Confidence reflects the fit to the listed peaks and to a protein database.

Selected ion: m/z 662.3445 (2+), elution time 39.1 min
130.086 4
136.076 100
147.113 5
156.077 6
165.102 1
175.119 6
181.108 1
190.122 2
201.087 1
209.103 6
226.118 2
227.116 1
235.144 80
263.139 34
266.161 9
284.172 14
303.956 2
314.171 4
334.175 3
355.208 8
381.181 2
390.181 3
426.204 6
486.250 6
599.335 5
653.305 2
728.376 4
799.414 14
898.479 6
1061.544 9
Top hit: YVYVAELMAHK [almost certain, 99%]
PTMs: none; Molecular formula: C62H94N14O16S; Explained intensity: 92%; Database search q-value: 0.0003; Protein: Paraoxonase (PON1, F7DTV1); Residues: 267-277; Neutral mass: 1322.674 Da
Interpreted peaks:
130.086,y1-NH3
136.076,immonium Y
147.113,y1
181.108,int(AH-CO)
201.087,int(AE)
209.103,int(AH)
235.144,a2
263.139,b2
266.161,y2-H2O
284.172,y2
314.171,int(AEL)
334.175,int(YVA)
355.208,y3
426.204,b3
486.250,y4
599.335,y5
728.376,y6
799.414,y7
898.479,y8
1061.544,y9

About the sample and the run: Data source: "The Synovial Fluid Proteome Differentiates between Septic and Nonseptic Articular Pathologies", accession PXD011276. The sample was sourced from Equus caballus. Conditions of this sample: material: synovial fluid; health: healthy; collection: post mortem, abattoir; extract: ProteoMiner low-abundance protein enrichment, on-bead tryptic digest. Digestion protease: trypsin. MS used: Q Exactive.